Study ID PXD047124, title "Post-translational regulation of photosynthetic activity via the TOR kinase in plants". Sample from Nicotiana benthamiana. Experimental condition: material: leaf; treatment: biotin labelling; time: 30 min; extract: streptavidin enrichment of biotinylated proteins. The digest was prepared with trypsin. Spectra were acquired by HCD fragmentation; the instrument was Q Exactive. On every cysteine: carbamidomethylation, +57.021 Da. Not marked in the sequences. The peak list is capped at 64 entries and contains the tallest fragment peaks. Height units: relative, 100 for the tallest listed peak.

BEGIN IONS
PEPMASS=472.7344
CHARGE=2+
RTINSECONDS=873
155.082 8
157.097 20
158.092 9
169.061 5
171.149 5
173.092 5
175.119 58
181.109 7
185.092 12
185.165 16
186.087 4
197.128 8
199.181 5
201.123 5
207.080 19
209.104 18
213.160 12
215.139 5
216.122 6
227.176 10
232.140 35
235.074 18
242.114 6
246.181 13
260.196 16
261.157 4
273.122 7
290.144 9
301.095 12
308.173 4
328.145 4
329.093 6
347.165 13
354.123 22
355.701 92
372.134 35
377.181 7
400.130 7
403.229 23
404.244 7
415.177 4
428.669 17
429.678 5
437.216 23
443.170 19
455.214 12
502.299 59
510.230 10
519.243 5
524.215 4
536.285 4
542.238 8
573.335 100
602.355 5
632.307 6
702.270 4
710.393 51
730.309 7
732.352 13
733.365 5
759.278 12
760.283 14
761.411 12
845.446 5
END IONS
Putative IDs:
* AM[Dioxidation]HAVIDR | 90%
PTMs: dioxidation on M2
Formula: C38H65N13O13S
Theoretical neutral mass: 943.4545 Da
Mass error: -0.3 ppm
Share of listed intensity explained: 64%
Bond coverage: 7 of 7
Source protein: Ribulose bisphosphate carboxylase large chain (rbcL, Q3C1J4)
Protein positions: 296-303
Neutral mass: 943.454 Da
Annotated peaks:
* 175.119 = y1
* 290.144 = y2
* 403.229 = y3
* 502.299 = y4
* 573.335 = y5
* 710.393 = y6
* 355.701 = y6^2+
* 437.216 = y7^2+
* 235.074 = b2
* 372.134 = b3
* 443.170 = b4
* 542.238 = b5
* 158.092 = y1-NH3
* 273.122 = y2-NH3
* 354.123 = b3-H2O
* 207.080 = a2
* 415.177 = a4
* 181.109 = int. HA-CO
* 185.165 = int. VI-CO
* 209.104 = int. HA
* 213.160 = int. VI
* 301.095 = int. M[Dioxidation]H
* 308.173 = int. HAV